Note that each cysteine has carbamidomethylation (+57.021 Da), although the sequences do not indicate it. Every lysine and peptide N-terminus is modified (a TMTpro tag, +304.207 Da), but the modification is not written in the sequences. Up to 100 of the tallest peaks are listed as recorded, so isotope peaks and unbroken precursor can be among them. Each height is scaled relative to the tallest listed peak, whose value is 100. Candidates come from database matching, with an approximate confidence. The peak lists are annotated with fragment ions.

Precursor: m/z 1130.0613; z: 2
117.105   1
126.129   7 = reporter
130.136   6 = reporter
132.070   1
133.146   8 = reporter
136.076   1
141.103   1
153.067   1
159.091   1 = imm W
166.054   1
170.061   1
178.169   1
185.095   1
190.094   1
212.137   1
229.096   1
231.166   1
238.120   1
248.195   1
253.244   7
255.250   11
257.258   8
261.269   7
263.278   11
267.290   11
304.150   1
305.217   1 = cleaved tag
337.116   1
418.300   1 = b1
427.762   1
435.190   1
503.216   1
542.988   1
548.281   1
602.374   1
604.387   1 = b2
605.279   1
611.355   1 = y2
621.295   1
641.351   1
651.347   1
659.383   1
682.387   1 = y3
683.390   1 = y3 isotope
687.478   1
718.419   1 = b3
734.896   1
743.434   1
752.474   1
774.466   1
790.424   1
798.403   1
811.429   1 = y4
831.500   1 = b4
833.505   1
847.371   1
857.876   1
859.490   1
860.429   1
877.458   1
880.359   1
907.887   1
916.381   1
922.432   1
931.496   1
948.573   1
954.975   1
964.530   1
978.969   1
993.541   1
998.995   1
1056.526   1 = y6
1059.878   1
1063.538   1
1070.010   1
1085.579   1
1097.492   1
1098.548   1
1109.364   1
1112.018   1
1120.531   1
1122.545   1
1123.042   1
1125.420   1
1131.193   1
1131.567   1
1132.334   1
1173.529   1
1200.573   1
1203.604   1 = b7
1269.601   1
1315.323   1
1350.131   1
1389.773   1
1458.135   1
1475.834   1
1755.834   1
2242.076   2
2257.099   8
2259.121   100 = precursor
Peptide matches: {"LWNLCPDNMEACK": "possible"}
Observed mass: 2258.108 Da

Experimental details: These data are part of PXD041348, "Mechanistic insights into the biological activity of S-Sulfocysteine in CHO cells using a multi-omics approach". organism=Cricetulus griseus. Sample conditions: run type: fraction series; strain: CHO-K1 GS; material: cells; extract: tryptic peptides, high pH reversed-phase fraction; fraction: fraction 3. The proteins were cleaved with trypsin. The instrument was timsTOF Pro.